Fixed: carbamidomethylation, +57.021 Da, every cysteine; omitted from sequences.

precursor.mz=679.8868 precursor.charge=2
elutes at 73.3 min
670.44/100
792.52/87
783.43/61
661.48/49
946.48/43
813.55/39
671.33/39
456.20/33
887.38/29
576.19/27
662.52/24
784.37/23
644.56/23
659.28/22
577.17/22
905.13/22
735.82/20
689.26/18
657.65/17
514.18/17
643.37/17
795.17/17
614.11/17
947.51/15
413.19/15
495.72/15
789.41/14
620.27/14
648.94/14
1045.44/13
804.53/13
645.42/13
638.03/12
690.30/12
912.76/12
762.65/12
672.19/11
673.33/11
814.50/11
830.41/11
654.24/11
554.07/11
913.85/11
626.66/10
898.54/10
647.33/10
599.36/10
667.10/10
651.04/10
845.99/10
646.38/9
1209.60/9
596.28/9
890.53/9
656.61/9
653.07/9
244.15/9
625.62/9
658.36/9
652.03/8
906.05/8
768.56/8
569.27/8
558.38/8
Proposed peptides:
  LGELYLPLVDAR	strong
Modifications: none
Elemental formula: C63H103N15O18
Mass error: -1.1 ppm
Observed mass: 1357.759 Da
Residues the ladder does not order: L1-L4, P7-R12
Fragment ions: y6 at 670.44; y7 at 783.43; y8 at 946.48; b4 at 413.19; b5 at 576.19; b6 at 689.26; b5-H2O at 558.38; y7 isotope at 784.37; y8 isotope at 947.51

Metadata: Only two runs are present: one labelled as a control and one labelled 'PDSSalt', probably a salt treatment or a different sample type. Digestion enzyme: trypsin. Fragmentation technique: CID. Fragments were measured at unit resolution, so match them within 0.5 m/z.